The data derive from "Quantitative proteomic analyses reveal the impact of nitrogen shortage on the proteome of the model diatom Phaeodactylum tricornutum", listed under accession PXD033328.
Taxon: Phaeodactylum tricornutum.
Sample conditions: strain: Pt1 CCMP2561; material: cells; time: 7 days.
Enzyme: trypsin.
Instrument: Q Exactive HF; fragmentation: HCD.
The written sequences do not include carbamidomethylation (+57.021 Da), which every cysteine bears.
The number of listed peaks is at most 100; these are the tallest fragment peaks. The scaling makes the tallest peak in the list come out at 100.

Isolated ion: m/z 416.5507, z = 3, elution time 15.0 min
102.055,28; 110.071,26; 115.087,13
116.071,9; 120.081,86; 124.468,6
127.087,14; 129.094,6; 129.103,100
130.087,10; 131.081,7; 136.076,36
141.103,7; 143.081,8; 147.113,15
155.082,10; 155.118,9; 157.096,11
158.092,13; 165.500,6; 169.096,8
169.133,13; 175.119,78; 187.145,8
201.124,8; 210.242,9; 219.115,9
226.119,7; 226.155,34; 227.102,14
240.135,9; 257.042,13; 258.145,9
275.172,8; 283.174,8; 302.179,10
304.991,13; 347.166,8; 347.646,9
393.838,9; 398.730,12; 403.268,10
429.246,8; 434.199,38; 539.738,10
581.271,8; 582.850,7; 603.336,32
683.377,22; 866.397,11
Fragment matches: immonium F = 120.081, int GP-CO = 127.087, a2 = 129.103, int GP = 155.082, b2 = 157.096, y1-NH3 = 158.092, y1 = 175.119, a3 = 226.155, int GPK = 283.174, y3 = 347.166, y4 = 434.199, y5 = 581.271, y8 = 866.397
Top hit: VGPKPSTFSGDR - very strong
Monoisotopic mass: 1246.6306 Da | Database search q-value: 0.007 | Order not fixed by the main ion series: V1-G2, P3-K4, P5-T7, G10-D11